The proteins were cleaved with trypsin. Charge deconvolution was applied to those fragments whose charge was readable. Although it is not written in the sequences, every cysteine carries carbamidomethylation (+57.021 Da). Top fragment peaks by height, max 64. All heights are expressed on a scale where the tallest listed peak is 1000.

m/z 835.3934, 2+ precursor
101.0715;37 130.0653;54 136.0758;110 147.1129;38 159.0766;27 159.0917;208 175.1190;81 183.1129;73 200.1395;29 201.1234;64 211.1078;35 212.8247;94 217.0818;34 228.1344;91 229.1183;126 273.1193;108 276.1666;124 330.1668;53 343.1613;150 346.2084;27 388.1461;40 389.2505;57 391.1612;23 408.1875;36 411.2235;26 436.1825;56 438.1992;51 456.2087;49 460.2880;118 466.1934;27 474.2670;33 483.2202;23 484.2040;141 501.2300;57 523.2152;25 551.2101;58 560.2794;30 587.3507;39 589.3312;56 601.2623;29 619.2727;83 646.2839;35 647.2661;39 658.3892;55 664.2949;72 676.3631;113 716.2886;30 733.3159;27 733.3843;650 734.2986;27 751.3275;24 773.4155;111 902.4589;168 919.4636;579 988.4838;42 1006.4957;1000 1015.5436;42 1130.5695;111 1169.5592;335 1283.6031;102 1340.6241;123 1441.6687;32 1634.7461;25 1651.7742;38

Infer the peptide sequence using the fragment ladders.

In neutral form, the 2+ precursor at m/z 835.3934 has a mass of 1668.772 Da.

The y series goes from the C-terminus, and its starting value is water plus a proton (19.018):
y1 175.1190: +156.1012 = R
y2 276.1666: +101.0476 = T
y3 389.2505: +113.0839 = L/I
y4 460.2880: +71.0375 = A
y5 589.3312: +129.0432 = E
y6 676.3631: +87.0319 = S
y7 733.3843: +57.0212 = G
y8 919.4636: +186.0793 = W
y9 1006.4957: +87.0321 = S
y10 1169.5592: +163.0635 = Y
y11 1283.6031: +114.0439 = N
y12 1340.6241: +57.0210 = G
y13 1441.6687: +101.0446 = T
Last y ion to whole peptide (MH+): 228.11 = a gap that fits D + L/I, or E + V, or M + P (order open)

With a proton (1.007) as the starting point, the b ladder from the N-terminus reads:
b2 229.1183: +228.1110 = a gap that fits D + L/I, or E + V, or M + P (order open)
b3 330.1668: +101.0485 = T
b5 501.2300: +171.0632 = a gap that fits G + N (order open)
b6 664.2949: +163.0649 = Y
b7 751.3275: +87.0326 = S

These steps get as far as <228.1110>TGNYSWGSEALTR, leaving the gaps open. Any L could be I.

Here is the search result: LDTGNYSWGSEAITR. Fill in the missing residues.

- LD: calculated 228.111, observed 228.1110
Total: 1668.774 Da calculated, 1668.772 Da from the precursor.

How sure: near certain
Identified fragments:
- y9, 1006.4957
- y7, 733.3843
- y8, 919.4636
- y10, 1169.5592
- immonium W, 159.0917
- b5-NH3, 484.2040
- b2, 229.1183
- y2, 276.1666
- y12, 1340.6241
- y4, 460.2880
- y6, 676.3631
- immonium Y, 136.0758
- int(TGN), 273.1193
- y11, 1283.6031
- y1, 175.1190
- b6, 664.2949
- a2, 201.1234
- y3, 389.2505
- b5, 501.2300
- int(TGNY), 436.1825
- y5, 589.3312
- b3, 330.1668
- y9-H2O, 988.4838
- int(DTGN), 388.1461
- b6-NH3, 647.2661
- b2-H2O, 211.1078
- b6-H2O, 646.2839
- int(DT), 217.0818
- y13, 1441.6687
- b7-NH3, 734.2986
- int(TG), 159.0766
- b7-H2O, 733.3159
- b7, 751.3275
- b5-H2O, 483.2202